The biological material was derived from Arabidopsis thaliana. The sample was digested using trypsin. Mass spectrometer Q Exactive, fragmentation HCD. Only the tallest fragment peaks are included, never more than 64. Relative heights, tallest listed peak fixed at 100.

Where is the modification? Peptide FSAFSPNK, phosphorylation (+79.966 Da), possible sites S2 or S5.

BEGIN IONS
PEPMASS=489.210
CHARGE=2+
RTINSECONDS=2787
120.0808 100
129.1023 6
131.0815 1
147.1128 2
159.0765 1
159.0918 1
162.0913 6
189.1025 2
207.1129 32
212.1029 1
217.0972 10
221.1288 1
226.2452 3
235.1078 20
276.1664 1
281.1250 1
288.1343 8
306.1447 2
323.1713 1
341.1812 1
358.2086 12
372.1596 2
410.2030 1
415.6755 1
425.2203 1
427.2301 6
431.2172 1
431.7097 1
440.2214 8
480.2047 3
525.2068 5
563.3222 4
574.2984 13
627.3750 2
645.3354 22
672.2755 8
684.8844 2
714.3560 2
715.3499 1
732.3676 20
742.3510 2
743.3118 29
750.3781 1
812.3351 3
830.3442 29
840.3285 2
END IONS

Evidence: b2 at 235.1078, y5 at 672.2755 and y6 at 743.3118. Fits S5. Does not fit S2. The peptide is FSAFS(+79.97)PNK; the site is S5.

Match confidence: 99%
Assigned peaks:
y1: 147.11
y3: 358.21
y4: 525.21
y5: 672.28
y6: 743.31
y6^2+: 372.16
y7: 830.34
y7^2+: 415.68
b2: 235.11
b3: 306.14
y1-18: 129.10
y3-17: 341.18
y4-98: 427.23
y5-98: 574.30
y6-98: 645.34
y6-98^2+: 323.17
y7-98: 732.37
y7-18: 812.34
b2-18: 217.10
b3-18: 288.13
a2: 207.11
p-98^2+: 440.22
p-18^2+: 480.20
internal-SA-28: 131.08
internal-SA: 159.08
internal-PN: 212.10
Imm-F: 120.08